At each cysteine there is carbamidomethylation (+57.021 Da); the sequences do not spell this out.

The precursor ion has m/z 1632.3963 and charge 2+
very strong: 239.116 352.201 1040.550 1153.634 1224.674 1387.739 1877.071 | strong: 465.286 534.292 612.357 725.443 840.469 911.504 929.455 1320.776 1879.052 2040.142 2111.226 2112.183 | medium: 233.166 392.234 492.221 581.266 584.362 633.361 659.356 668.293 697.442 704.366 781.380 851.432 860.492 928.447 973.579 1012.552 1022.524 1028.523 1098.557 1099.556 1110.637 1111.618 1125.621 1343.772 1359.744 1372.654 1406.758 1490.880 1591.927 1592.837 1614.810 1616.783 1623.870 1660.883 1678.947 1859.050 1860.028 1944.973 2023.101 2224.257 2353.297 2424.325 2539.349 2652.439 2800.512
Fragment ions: 534.292 = y6 | 633.361 = y7 +V | 860.492 = y9 +NL | 973.579 = y10 +L | 1110.637 = y11 +H | 1320.776 = y13 +PL | 1490.880 = y15 +GL | 1591.927 = y16 +T | 1877.071 = y19 +PTS | 2040.142 = y20 +Y | 2224.257 = y22 +LA | 2353.297 = y23 +E | 2424.325 = y24 +A | 2539.349 = y25 +D | 2652.439 = y26 +L | 239.116 = b2 +TH | 352.201 = b3 +L | 465.286 = b4 +L | 612.357 = b5 +F | 725.443 = b6 +L | 840.469 = b7 +D | 911.504 = b8 +A | 1040.550 = b9 +E | 1153.634 = b10 +L | 1224.674 = b11 +A | 1387.739 = b12 +Y | 1859.050 = y19-H2O | 1860.028 = y19-NH3 | 2023.101 = y20-NH3 | 584.362 = a5 | 697.442 = a6 | 1012.552 = a9 | 1359.744 = a12
Suggested sequence: THLLFLDAELAYPTSTGLPLHLNLVGSATAK
Estimated confidence: 99%
Next best: -
Modified residues: none
Formula: C150H239N37O44
Calculated mass: 3262.7602 Da
Cleavages seen: 19 of 30
Observed mass: 3262.778 Da
Residues whose order the peaks leave open: T1-H2, P13-S15, G17-L18, P19-L20, N23-L24, G26-K31

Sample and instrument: Species: Bombyx mori. Sample details: material: whole animal; time: egg, freshly laid (white); stage: egg. Protease: trypsin. The instrument in this experiment was Orbitrap Exploris 480; ions were fragmented by HCD.